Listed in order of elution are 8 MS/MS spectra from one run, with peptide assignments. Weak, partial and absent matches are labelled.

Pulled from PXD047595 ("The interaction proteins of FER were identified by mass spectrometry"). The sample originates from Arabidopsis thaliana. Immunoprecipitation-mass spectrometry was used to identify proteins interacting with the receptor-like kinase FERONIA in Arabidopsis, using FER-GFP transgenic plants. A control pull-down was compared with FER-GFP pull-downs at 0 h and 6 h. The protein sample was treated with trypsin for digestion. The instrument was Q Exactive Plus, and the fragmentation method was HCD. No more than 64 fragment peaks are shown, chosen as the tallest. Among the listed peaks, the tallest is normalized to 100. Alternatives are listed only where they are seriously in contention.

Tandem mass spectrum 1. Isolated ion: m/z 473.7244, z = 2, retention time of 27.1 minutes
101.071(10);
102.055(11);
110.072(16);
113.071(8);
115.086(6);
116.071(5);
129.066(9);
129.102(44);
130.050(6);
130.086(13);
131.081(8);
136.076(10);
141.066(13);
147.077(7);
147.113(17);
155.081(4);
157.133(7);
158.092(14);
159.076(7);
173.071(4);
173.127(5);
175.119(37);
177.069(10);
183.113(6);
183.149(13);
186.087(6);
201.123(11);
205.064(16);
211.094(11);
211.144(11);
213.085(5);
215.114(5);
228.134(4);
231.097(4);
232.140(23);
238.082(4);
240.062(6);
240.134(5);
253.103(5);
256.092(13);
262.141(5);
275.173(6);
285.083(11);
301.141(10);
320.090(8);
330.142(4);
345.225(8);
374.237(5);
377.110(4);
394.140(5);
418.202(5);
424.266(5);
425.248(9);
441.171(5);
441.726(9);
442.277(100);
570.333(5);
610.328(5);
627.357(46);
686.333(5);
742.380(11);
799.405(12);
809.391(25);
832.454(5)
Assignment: M[Oxidation]GDGQPIGR [99%]
Assigned peaks:
| m/z | ion |
|---|---|
| 101.071 | imm. Q |
| 141.066 | b2-CH4SO |
| 158.092 | y1-NH3 |
| 175.119 | y1 |
| 177.069 | a2 |
| 183.149 | internal PI-CO |
| 186.087 | internal GQ |
| 205.064 | b2 |
| 211.144 | internal PI |
| 215.114 | y2-NH3 |
| 232.140 | y2 |
| 256.092 | b3-CH4SO |
| 320.090 | b3 |
| 345.225 | y3 |
| 377.110 | b4 |
| 424.266 | y4-H2O |
| 425.248 | y4-NH3 |
| 441.171 | b5-CH4SO |
| 441.726 | p-CH4SO++ |
| 442.277 | y4 |
| 570.333 | y5 |
| 610.328 | y6-NH3 |
| 627.357 | y6 |
| 742.380 | y7 |
| 799.405 | y8 |

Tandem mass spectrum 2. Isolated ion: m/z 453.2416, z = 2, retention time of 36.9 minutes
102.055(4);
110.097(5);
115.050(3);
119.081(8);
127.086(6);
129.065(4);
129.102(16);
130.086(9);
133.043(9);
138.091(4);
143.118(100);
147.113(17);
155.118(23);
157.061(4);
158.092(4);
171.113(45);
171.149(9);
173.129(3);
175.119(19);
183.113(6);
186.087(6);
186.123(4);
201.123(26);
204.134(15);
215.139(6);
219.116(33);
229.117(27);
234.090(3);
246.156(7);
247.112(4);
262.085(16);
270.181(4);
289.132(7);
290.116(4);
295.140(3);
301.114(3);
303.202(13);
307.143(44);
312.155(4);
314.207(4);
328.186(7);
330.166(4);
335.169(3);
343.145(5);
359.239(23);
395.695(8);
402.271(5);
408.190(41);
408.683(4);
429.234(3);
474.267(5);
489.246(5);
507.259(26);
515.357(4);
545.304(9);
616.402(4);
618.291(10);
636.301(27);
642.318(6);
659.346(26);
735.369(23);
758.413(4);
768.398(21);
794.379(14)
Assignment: AVVEVTC[Carbamidomethyl]K [99%]
Assigned peaks:
| m/z | ion |
|---|---|
| 102.055 | imm. E |
| 129.102 | y1-H2O |
| 130.086 | y1-NH3 |
| 133.043 | imm. C(cam) |
| 143.118 | a2 |
| 147.113 | y1 |
| 171.113 | b2 |
| 173.129 | internal VT-CO |
| 183.113 | internal VT-H2O |
| 201.123 | internal VT |
| 229.117 | internal VE |
| 234.090 | internal TC[Carbamidomethyl]-CO |
| 262.085 | internal TC[Carbamidomethyl] |
| 270.181 | b3 |
| 289.132 | y2-H2O |
| 290.116 | y2-NH3 |
| 307.143 | y2 |
| 312.155 | internal EVT-H2O |
| 328.186 | internal VVE |
| 330.166 | internal EVT |
| 408.190 | y3 |
| 429.234 | internal VEVT |
| 489.246 | y4-H2O |
| 507.259 | y4 |
| 618.291 | y5-H2O |
| 636.301 | y5 |
| 735.369 | y6 |

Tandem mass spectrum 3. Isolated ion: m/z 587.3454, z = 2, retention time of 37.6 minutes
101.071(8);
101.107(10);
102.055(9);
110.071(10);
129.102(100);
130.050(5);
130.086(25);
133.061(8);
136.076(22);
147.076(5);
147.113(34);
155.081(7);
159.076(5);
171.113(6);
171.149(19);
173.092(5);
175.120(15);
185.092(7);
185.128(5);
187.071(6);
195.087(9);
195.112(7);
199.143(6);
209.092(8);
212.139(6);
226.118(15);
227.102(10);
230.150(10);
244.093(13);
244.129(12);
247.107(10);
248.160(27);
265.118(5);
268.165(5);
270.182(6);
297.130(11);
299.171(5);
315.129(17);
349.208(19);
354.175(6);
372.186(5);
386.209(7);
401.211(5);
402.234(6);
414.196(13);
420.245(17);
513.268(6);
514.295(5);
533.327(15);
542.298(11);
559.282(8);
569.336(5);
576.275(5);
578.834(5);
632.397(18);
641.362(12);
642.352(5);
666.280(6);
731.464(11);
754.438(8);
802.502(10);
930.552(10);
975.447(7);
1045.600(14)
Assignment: KDQAVVLATTK [99%]
Assigned peaks:
| m/z | ion |
|---|---|
| 101.071 | imm. Q |
| 101.107 | a1 |
| 129.102 | y1-H2O |
| 130.086 | y1-NH3 |
| 147.113 | y1 |
| 155.081 | internal AT-H2O |
| 171.113 | internal AV |
| 171.149 | internal VV-CO |
| 173.092 | internal AT |
| 185.128 | internal LA |
| 199.143 | internal VV |
| 226.118 | b2-H2O |
| 227.102 | b2-NH3 |
| 230.150 | y2-H2O |
| 244.093 | internal DQ |
| 244.129 | b2 |
| 248.160 | y2 |
| 270.182 | internal AVV |
| 299.171 | internal QAV |
| 315.129 | internal DQA |
| 349.208 | y3 |
| 354.175 | b3-H2O |
| 372.186 | b3 |
| 402.234 | y4-H2O |
| 414.196 | internal DQAV |
| 420.245 | y4 |
| 514.295 | b10++ |
| 533.327 | y5 |
| 542.298 | b5 |
| 578.834 | p-NH3++ |
| 632.397 | y6 |
| 641.362 | b6 |
| 731.464 | y7 |
| 754.438 | b7 |
| 802.502 | y8 |
| 930.552 | y9 |
| 1045.600 | y10 |

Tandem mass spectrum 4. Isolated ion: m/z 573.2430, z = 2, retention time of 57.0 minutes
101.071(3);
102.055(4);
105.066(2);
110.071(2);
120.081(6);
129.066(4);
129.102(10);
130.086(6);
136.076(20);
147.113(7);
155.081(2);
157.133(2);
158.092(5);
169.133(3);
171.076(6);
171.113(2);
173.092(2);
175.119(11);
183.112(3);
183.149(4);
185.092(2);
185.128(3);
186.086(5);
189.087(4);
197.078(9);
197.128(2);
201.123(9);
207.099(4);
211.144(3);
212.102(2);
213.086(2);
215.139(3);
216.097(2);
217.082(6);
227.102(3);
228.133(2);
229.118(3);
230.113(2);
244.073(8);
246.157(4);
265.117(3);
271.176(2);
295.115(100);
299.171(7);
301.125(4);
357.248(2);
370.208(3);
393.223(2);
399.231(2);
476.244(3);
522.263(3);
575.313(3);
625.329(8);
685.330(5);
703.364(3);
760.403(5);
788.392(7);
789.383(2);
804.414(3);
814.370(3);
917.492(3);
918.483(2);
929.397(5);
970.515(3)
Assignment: TDDEYEFAR [95%]
Assigned peaks:
| m/z | ion |
|---|---|
| 102.055 | imm. E |
| 120.081 | imm. F |
| 136.076 | imm. Y |
| 158.092 | y1-NH3 |
| 175.119 | y1 |
| 189.087 | a2 |
| 217.082 | b2 |
| 246.157 | y2 |
| 393.223 | y3 |
| 522.263 | y4 |
| 685.330 | y5 |
| 814.370 | y6 |
| 929.397 | y7 |

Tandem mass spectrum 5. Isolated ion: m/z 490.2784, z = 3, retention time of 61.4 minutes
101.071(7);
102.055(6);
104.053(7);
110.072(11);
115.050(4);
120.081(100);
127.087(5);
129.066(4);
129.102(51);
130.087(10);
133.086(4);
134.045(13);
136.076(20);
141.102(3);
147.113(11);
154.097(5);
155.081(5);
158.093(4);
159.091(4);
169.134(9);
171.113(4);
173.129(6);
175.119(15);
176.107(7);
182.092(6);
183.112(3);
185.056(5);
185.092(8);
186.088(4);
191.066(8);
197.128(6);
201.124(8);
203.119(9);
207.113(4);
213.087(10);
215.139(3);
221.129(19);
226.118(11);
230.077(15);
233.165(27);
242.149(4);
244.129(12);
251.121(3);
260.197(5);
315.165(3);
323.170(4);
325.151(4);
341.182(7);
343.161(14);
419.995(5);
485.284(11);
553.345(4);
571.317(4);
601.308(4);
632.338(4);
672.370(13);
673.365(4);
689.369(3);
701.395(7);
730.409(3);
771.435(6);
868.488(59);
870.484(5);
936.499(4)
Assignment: IFPDKPVTVRPAE [50%]
Assigned peaks:
| m/z | ion |
|---|---|
| 102.055 | imm. E |
| 120.081 | imm. F |
| 233.165 | a2 |
| 341.182 | b6-NH3++ |
| 553.345 | internal PVTVR |
| 571.317 | y5 |
| 672.370 | y6 |
| 771.435 | y7 |
| 868.488 | y8 |

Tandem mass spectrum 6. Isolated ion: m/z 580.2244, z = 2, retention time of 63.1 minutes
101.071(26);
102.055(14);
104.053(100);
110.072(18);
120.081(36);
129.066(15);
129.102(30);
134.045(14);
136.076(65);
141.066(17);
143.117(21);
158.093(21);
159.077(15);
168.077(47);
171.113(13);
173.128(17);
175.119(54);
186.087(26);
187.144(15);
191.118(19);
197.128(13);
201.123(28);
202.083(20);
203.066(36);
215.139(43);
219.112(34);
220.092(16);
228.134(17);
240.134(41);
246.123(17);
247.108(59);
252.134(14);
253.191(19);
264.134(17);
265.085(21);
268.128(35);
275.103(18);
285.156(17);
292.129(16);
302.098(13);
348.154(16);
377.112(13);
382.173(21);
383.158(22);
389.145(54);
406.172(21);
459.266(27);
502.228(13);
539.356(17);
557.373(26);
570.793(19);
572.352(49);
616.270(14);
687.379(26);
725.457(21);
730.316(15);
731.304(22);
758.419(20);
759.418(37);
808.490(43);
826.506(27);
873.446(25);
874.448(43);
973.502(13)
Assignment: QYNLDNM[Oxidation]MD [98%]
Assigned peaks:
| m/z | ion |
|---|---|
| 101.071 | a1 |
| 104.053 | imm. M |
| 134.045 | y1 |
| 136.076 | imm. Y |
| 264.134 | a2 |
| 265.085 | y2 |
| 275.103 | b2-NH3 |
| 292.129 | b2 |
| 377.112 | internal DNM[Oxidation] |
| 389.145 | b3-NH3 |
| 406.172 | b3 |
| 502.228 | b4-NH3 |
| 616.270 | b5-H2O |
| 730.316 | b6-H2O |
| 731.304 | b6-NH3 |

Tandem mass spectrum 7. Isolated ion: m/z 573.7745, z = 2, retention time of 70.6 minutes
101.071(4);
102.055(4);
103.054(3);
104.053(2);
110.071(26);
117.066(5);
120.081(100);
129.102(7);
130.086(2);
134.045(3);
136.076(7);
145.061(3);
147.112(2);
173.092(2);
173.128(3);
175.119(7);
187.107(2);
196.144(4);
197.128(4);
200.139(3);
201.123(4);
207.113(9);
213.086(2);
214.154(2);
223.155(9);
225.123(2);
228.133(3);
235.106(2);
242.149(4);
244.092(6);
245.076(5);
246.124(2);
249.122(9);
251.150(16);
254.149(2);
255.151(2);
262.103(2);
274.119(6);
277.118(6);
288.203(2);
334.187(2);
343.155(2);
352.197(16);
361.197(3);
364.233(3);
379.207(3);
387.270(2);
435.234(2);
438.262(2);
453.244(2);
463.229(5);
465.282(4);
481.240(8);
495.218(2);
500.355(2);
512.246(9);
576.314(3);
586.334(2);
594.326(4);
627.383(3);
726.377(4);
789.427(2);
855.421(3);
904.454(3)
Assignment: GSFETIHIQD [85%]
Assigned peaks:
| m/z | ion |
|---|---|
| 101.071 | imm. Q |
| 102.055 | imm. E |
| 110.071 | imm. H |
| 117.066 | a2 |
| 120.081 | imm. F |
| 134.045 | y1 |
| 145.061 | b2 |
| 207.113 | internal SF-CO |
| 214.154 | internal IQ-CO |
| 223.155 | internal IH-CO |
| 235.106 | internal SF |
| 242.149 | internal IQ |
| 244.092 | y2-H2O |
| 245.076 | y2-NH3 |
| 249.122 | internal FE-CO |
| 251.150 | internal IH |
| 262.103 | y2 |
| 274.119 | b3-H2O |
| 277.118 | internal FE |
| 334.187 | internal TIH-H2O |
| 352.197 | internal TIH |
| 364.233 | internal IHI |
| 379.207 | internal HIQ |
| 465.282 | internal TIHI |
| 481.240 | internal ETIH |
| 495.218 | y4-NH3 |
| 512.246 | y4 |
| 726.377 | y6 |
| 855.421 | y7 |

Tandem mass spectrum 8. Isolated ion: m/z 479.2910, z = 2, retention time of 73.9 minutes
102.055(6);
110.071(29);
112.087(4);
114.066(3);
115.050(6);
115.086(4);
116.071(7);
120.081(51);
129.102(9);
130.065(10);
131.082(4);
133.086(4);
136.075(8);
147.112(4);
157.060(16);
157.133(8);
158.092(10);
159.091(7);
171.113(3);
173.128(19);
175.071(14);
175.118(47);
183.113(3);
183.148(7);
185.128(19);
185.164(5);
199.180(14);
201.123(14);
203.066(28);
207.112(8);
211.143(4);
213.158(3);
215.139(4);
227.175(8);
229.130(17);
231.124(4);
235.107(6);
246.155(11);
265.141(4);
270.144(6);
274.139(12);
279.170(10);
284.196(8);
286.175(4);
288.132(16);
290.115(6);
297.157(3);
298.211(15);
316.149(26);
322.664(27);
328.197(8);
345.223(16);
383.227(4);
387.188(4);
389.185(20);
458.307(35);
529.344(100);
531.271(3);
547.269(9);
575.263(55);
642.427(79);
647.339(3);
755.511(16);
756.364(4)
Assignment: SDILALVAR [99%]
Assigned peaks:
| m/z | ion |
|---|---|
| 112.087 | imm. R-NH3 |
| 157.133 | internal LA-CO |
| 158.092 | y1-NH3 |
| 171.113 | internal VA |
| 175.071 | a2 |
| 175.118 | y1 |
| 185.128 | internal LA |
| 185.164 | internal LV-CO |
| 199.180 | internal IL-CO |
| 203.066 | b2 |
| 213.158 | internal LV |
| 227.175 | internal IL |
| 229.130 | y2-NH3 |
| 246.155 | y2 |
| 284.196 | internal ALV |
| 298.211 | internal ILA |
| 316.149 | b3 |
| 328.197 | y3-NH3 |
| 345.223 | y3 |
| 458.307 | y4 |
| 529.344 | y5 |
| 642.427 | y6 |
| 755.511 | y7 |